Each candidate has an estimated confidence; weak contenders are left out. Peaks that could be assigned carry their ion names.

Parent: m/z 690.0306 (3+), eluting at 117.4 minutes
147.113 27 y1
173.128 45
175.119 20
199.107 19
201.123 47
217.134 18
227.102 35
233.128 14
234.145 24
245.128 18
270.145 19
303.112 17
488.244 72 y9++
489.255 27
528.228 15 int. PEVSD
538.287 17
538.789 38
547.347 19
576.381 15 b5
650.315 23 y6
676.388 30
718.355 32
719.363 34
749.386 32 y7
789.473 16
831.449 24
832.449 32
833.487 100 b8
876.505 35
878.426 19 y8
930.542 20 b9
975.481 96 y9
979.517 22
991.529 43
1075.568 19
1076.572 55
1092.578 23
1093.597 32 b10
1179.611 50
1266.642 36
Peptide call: VLLHLAADPYPEVSDVAMK (high)
PTMs: none | Molecular formula: C94H150N22O28S | Explained intensity: 35% | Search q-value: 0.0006 | Neutral mass: 2067.070 Da | Order taken from the database: V1-L5, A6-D8, S14-M18
Further peaks fit a co-eluting peptide: LSSTDSLESLLSK (2+, m/z 690.37): b2 201.123, y2 234.145, y5 547.347, y6 676.388, y7 789.473, y8 876.505, y9 991.529, y10 1092.578, y11 1179.611, y12 1266.642

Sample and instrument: Organisms in this study: Homo sapiens and Mus musculus. Cleavage enzyme: trypsin. Which instrument? Q Exactive.